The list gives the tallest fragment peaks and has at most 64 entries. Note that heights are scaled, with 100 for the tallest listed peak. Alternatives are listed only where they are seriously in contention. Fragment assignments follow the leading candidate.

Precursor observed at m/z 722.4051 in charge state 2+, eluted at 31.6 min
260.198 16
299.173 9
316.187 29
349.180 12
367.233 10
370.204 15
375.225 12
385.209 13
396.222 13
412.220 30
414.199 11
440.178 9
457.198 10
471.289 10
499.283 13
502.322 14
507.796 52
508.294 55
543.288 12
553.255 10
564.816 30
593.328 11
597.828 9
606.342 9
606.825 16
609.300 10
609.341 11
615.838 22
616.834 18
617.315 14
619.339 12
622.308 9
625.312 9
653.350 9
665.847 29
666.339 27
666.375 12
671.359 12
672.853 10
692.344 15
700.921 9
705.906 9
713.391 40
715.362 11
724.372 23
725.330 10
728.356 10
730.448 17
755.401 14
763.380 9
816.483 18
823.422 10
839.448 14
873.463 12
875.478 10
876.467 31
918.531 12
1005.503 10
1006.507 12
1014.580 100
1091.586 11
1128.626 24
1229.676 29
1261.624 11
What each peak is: 260.198: y(2), 502.322: y(4), 816.483: y(7), 1014.580: y(9), 507.796: y(9) 2+, 1128.626: y(10), 564.816: y(10) 2+, 1229.676: y(11), 316.187: b(3), 715.362: b(7), 499.283: y(9)-NH3 2+, 606.825: y(11)-NH3 2+, 412.220: b(4)-H2O, 414.199: int TNPT, 508.294: y(9) 2+ isotope
Rank 1: TLTNPTSQVLEIK
Conf.: almost certain
Could also be: n/a
Molecular formula: C63H110N16O22; Theoretical neutral mass: 1442.7981 Da; Mass error: -1.7 ppm; Explained intensity: 40%; Neutral mass: 1442.796 Da

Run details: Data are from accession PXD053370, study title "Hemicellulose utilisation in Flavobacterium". Sample organism: Flavobacterium sp. F52. Whole-cell proteomics of Flavobacterium strains grown on xyloglucan versus glucose as sole carbon source to identify the machinery for xyloglucan utilisation. Triplicate cultures were compared by label-free quantification, revealing an induced polysaccharide utilisation locus (XyGUL). Conditions of this sample: material: whole cells; medium: minimal A medium with glucose. The digesting enzyme was trypsin. Measurements were performed with Orbitrap Fusion as the instrument.